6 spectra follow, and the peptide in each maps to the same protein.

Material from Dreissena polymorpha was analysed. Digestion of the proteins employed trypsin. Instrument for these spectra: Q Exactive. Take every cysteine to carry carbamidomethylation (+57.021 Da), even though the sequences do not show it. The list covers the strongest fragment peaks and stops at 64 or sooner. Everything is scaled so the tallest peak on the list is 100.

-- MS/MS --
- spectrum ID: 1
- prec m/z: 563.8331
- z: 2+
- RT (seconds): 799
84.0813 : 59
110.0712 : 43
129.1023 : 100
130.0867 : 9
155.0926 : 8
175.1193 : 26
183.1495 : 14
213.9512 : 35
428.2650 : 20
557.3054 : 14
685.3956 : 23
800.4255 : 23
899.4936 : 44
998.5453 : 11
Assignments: 175.1193 = y1 | 428.2650 = y4 | 557.3054 = y5 | 685.3956 = y6 | 800.4255 = y7 | 899.4936 = y8 | 998.5453 = y9 | 84.0813 = K-NH3 immonium
Top candidate: KVVDKEGVPR - firm

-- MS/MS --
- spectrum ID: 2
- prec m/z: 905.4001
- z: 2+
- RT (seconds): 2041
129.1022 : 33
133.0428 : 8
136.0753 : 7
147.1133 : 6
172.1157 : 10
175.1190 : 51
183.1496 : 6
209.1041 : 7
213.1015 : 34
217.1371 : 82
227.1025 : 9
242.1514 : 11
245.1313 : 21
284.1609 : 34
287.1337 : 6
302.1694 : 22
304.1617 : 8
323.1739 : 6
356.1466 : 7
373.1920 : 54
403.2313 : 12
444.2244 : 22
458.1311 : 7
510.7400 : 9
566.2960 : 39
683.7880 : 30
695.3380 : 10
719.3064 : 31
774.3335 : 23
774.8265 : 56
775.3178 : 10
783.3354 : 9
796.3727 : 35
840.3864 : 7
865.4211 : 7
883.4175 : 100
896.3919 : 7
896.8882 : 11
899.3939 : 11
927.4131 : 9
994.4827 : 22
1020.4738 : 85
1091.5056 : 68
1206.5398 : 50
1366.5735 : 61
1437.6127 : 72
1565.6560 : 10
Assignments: 175.1190 = y1 | 304.1617 = y2 | 403.2313 = y3 | 566.2960 = y4 | 695.3380 = y5 | 796.3727 = y6 | 883.4175 = y7 | 1020.4738 = y8 | 510.7400 = y8²⁺ | 1091.5056 = y9 | 1206.5398 = y10 | 1366.5735 = y11 | 683.7880 = y11²⁺ | 1437.6127 = y12 | 719.3064 = y12²⁺ | 1565.6560 = y13 | 783.3354 = y13²⁺ | 245.1313 = b2 | 373.1920 = b3 | 444.2244 = b4 | 287.1337 = y2-NH3 | 774.3335 = y13-H2O²⁺ | 774.8265 = y13-NH3²⁺ | 217.1371 = a2 | 896.3919 = precursor-H2O²⁺ | 896.8882 = precursor-NH3²⁺ | 209.1041 = internal AH | 242.1514 = internal LQ | 133.0428 = C(cam) immonium | 136.0753 = Y immonium
Top candidate: MLQACDAHSTEYVER - firm

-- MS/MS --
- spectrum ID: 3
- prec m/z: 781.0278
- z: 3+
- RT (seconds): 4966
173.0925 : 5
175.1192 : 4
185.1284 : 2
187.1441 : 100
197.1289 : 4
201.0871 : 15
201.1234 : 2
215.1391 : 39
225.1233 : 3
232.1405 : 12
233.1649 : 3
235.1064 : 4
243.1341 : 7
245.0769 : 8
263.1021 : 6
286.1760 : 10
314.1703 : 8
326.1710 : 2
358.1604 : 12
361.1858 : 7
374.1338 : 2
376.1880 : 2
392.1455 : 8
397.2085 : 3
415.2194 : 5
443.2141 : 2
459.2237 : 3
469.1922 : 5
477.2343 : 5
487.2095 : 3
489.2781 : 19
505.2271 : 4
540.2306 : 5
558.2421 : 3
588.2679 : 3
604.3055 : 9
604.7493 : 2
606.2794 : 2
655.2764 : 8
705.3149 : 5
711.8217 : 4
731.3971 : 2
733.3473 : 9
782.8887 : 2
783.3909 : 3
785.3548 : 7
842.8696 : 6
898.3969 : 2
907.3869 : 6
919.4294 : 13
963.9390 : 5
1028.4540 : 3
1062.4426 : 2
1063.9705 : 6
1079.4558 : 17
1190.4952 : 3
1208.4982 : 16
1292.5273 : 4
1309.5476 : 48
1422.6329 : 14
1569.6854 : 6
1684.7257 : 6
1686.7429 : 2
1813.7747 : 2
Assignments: 175.1192 = y1 | 232.1405 = y2 | 361.1858 = y3 | 489.2781 = y4 | 604.3055 = y5 | 733.3473 = y6 | 1079.4558 = y8 | 540.2306 = y8²⁺ | 1208.4982 = y9 | 604.7493 = y9²⁺ | 1309.5476 = y10 | 655.2764 = y10²⁺ | 711.8217 = y11²⁺ | 1569.6854 = y12 | 785.3548 = y12²⁺ | 1684.7257 = y13 | 842.8696 = y13²⁺ | 1813.7747 = y14 | 907.3869 = y14²⁺ | 963.9390 = y15²⁺ | 1028.4540 = y16²⁺ | 1063.9705 = y17²⁺ | 215.1391 = b2 | 286.1760 = b3 | 415.2194 = b4 | 1422.6329 = b12 | 1062.4426 = y8-NH3 | 1190.4952 = y9-H2O | 1292.5273 = y10-NH3 | 197.1289 = b2-H2O | 397.2085 = b4-H2O | 187.1441 = a2 | 173.0925 = internal AE-CO | 185.1284 = internal LA | 201.0871 = internal AE | 225.1233 = internal EL-H2O | 235.1064 = internal DF-CO | 243.1341 = internal EL | 245.0769 = internal ED | 263.1021 = internal DF | 314.1703 = internal LAE | 358.1604 = internal LED | 374.1338 = internal EDF-H2O | 376.1880 = internal DFI | 392.1455 = internal EDF | 443.2141 = internal AELE | 477.2343 = internal DFIT | 505.2271 = internal LEDF
Top candidate: TLAELEDFITECWEDKEGR - firm

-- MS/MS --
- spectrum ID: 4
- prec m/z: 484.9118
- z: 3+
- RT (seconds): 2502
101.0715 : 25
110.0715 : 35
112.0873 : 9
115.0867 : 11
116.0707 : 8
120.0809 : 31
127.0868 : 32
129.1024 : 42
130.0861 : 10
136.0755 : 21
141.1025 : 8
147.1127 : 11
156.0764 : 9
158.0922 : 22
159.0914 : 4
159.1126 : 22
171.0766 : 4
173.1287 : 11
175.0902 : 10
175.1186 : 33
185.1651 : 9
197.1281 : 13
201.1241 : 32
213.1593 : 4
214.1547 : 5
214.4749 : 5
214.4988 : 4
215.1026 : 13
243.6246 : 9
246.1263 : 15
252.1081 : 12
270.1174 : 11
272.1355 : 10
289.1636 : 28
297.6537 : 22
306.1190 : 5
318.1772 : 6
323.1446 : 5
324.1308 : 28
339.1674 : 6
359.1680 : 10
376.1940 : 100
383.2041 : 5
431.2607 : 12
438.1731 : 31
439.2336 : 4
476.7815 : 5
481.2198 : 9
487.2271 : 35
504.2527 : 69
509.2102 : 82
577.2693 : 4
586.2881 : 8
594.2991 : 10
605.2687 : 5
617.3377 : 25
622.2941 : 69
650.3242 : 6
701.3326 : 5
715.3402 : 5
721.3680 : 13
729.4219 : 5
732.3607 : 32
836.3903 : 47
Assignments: 175.1186 = y1 | 289.1636 = y3 | 376.1940 = y4 | 504.2527 = y5 | 617.3377 = y6 | 732.3607 = y7 | 324.1308 = b3 | 438.1731 = b4 | 509.2102 = b5 | 622.2941 = b6 | 721.3680 = b7 | 836.3903 = b8 | 158.0922 = y1-NH3 | 272.1355 = y3-NH3 | 359.1680 = y4-NH3 | 487.2271 = y5-NH3 | 243.6246 = y5-H2O²⁺ | 715.3402 = y7-NH3 | 306.1190 = b3-H2O | 605.2687 = b6-NH3 | 594.2991 = a6 | 185.1651 = internal LV-CO | 213.1593 = internal LV | 215.1026 = internal VD | 252.1081 = internal HN | 323.1446 = internal AHN | 101.0715 = Q immonium | 110.0715 = H immonium | 112.0873 = R-NH3 immonium
Top candidate: DAHNALVDIQSGGR - firm

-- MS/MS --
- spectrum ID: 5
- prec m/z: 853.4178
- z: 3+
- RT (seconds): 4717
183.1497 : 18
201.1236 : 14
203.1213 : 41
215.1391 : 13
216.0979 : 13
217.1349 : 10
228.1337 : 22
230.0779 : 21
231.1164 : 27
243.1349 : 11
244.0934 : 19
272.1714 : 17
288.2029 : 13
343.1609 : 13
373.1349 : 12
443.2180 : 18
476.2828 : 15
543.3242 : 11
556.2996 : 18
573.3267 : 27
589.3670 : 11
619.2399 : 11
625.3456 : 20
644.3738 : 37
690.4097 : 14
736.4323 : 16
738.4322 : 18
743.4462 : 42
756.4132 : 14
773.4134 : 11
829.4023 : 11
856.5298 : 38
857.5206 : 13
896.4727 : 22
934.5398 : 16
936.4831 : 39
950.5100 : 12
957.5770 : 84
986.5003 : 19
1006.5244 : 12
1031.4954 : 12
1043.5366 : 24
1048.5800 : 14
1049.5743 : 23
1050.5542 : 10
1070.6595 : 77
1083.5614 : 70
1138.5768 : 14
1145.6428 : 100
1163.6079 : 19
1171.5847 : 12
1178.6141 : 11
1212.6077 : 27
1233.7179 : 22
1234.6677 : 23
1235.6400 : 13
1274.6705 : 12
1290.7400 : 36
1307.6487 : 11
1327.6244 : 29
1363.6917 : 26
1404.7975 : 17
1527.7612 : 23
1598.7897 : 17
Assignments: 443.2180 = y3 | 556.2996 = y4 | 756.4132 = y6 | 986.5003 = y8 | 1083.5614 = y9 | 1212.6077 = y10 | 1327.6244 = y11 | 1527.7612 = y13 | 1598.7897 = y14 | 231.1164 = b2 | 829.4023 = b7 | 1031.4954 = b9 | 203.1213 = a2 | 373.1349 = internal NEE
Top candidate: MVINEELMASLDEPTETVIMHR - firm

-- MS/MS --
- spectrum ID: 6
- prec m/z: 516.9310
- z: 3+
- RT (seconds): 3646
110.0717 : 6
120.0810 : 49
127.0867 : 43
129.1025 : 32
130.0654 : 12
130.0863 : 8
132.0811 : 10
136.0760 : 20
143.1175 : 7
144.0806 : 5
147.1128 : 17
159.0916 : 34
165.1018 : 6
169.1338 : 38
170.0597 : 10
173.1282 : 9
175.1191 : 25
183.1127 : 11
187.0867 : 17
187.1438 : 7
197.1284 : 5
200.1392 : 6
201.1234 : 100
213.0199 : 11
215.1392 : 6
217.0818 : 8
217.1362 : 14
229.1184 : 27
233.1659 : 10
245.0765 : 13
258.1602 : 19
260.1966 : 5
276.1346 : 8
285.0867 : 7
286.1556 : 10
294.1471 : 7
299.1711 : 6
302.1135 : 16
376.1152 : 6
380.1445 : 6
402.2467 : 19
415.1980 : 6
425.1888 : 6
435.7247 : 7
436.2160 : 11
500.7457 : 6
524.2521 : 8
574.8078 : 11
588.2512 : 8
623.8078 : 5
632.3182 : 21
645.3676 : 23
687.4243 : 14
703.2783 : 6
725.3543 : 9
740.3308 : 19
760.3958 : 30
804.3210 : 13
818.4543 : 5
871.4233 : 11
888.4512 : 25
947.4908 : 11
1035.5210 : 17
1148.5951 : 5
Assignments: 175.1191 = y1 | 402.2467 = y3 | 645.3676 = y5 | 760.3958 = y6 | 888.4512 = y7 | 1035.5210 = y8 | 1148.5951 = y9 | 574.8078 = y9²⁺ | 632.3182 = y10²⁺ | 725.3543 = y11²⁺ | 286.1556 = b2 | 871.4233 = y7-NH3 | 435.7247 = y7-H2O²⁺ | 436.2160 = y7-NH3²⁺ | 623.8078 = y10-NH3²⁺ | 258.1602 = a2 | 415.1980 = internal WDL | 120.0810 = F immonium | 159.0916 = W immonium
Top candidate: VWDLFQDKDQVR - firm

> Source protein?
Eukaryotic translation initiation factor 3 subunit C (DPMN_006469, A0A9D4MRZ6).

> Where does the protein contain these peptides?
KVVDKEGVPR (144-153), TLAELEDFITECWEDKEGR (158-176), MLQACDAHSTEYVER (487-501), DAHNALVDIQSGGR (631-644), VWDLFQDKDQVR (768-779), MVINEELMASLDEPTETVIMHR (828-849).

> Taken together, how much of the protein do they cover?
They account for 92 of the protein's 924 residues (10%).